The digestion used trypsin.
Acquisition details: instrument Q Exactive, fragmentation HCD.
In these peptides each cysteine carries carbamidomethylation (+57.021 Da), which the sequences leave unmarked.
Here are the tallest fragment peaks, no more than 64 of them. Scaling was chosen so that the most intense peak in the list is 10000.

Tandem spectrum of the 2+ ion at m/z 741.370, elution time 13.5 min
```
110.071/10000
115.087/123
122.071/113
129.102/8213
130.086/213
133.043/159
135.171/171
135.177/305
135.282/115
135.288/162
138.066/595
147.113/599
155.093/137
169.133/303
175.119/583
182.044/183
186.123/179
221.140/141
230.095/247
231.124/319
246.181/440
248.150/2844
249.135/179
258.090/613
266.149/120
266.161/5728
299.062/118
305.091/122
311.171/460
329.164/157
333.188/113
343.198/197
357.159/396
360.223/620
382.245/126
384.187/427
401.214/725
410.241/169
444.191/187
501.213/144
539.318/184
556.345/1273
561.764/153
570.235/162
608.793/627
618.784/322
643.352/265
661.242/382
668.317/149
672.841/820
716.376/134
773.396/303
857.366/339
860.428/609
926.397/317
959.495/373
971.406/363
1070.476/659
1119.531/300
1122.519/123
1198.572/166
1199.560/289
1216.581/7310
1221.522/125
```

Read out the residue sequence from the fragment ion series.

For precursor m/z 741.370 and charge 2+: neutral mass 1480.725 Da.

y series from the C-terminal end, starting value H2O + H+ (19.018):
y1 147.113: +128.095 = K
y2 246.181: +99.068 = V
y3 360.223: +114.042 = N
y5 556.345: +196.122 = a gap that fits P + V (order open)
y6 716.376: +160.031 = C(+57.02)
y7 773.396: +57.020 = G
y8 860.428: +87.032 = S
y9 959.495: +99.067 = V
y10 1119.531: +160.036 = C(+57.02)
y11 1216.581: +97.050 = P
From the final y ion to the whole peptide (MH+): 265.15 = a gap that fits H + K (order open)

The b series is read from the N-terminus and starts from a proton (1.007):
b2 266.161: +265.154 = a gap that fits H + K (order open)
b? 926.397: +660.236 = a gap of unknown composition
b? 1122.519: +196.122 = a gap that fits P + V (order open)
MH+ less water exceeds the last b ion by 341.20, corresponding to a gap of unknown composition

That gives [gap 265.154]PCVSGC[gap 196.122]NVK; these steps do not settle the rest.

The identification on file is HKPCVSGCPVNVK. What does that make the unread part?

265.154 = HK (calculated 265.154)
196.122 = PV (calculated 196.121)
Peptide mass: 1480.728 Da (calculated).

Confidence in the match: almost certain, 99%
Matched peaks: 147.113 (y1), 246.181 (y2), 360.223 (y3), 556.345 (y5), 716.376 (y6), 773.396 (y7), 860.428 (y8), 959.495 (y9), 1119.531 (y10), 1216.581 (y11), 608.793 (y11(2+)), 672.841 (y12(2+)), 266.161 (b2), 926.397 (b8), 1122.519 (b10), 561.764 (b10(2+)), 618.784 (b11(2+)), 668.317 (b12(2+)), 129.102 (y1-18), 130.086 (y1-17), 343.198 (y3-17), 539.318 (y5-17), 1198.572 (y11-18), 1199.560 (y11-17), 248.150 (b2-18), 249.135 (b2-17), 230.095 (int. PC-28), 258.090 (int. PC), 305.091 (int. SGC), 311.171 (int. PVN), 357.159 (int. PCV), 410.241 (int. PVNV), 444.191 (int. PCVS), 501.213 (int. PCVSG), 661.242 (int. PCVSGC), 110.071 (immonium H), 133.043 (immonium C(cam))